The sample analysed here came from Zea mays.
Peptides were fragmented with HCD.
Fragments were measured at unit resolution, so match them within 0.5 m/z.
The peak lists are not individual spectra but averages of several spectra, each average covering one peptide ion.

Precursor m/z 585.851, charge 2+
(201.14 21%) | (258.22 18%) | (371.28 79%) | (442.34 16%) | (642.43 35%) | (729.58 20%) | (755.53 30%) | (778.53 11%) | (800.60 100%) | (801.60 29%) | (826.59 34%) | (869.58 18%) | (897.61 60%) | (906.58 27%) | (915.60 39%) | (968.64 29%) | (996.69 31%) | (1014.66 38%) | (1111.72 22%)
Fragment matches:
m/z 729.58: y7
m/z 800.60: y8
m/z 915.60: y9
m/z 1014.66: y10
m/z 371.28: b3
m/z 442.34: b4
m/z 755.53: b7
m/z 826.59: b8
m/z 897.61: b9
m/z 996.69: b10
m/z 869.58: a9
m/z 968.64: a10
m/z 642.43: y6 or b6
m/z 801.60: y8 isotope
Top candidate: RVDASILAAVR (prob. 99%)
Modifications: none; Formula: C50H91N17O15; Theoretical neutral mass: 1169.6881 Da; Backbone bonds with an ion: 8 of 10; Stretches of unproven order: S5-L7